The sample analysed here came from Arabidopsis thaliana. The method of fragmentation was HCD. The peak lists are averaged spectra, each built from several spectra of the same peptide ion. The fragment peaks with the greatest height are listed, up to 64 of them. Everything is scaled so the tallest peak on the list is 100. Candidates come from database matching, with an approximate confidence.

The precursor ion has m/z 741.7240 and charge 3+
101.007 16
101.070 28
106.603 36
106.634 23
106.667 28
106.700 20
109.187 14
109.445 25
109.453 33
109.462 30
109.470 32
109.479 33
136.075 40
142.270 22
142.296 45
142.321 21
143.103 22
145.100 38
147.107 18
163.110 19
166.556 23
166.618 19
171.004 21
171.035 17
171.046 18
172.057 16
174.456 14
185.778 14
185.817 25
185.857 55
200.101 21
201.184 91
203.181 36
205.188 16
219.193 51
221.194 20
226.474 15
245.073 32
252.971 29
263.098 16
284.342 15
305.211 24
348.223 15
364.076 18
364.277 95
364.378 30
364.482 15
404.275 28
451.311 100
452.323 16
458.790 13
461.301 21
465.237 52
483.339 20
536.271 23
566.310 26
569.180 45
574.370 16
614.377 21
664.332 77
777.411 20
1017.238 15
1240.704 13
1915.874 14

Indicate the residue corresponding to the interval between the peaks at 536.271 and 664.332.
The residue matching the gap of 128.061 is glutamine (Q), residue mass 128.059.

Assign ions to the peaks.
y1 451.311
y2 614.377
b1 465.237
b2 536.271
b3 664.332
b4 777.411
immonium Q 101.070
immonium Y 136.075
whole tag 305.211

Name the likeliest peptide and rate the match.
(+304.21)-C(+57.02)AQLAQFDEELYK(+304.21) (0.99)

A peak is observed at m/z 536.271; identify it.
m/z 536.271 represents b2, namely the first 2 residues (CA), charge 1+.

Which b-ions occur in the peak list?
b1, b2, b3 and b4.

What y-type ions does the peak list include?
y1 and y2.

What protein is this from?
Serine--tRNA ligase, cytoplasmic (At5g27470, Q39230), residues 213 to 225.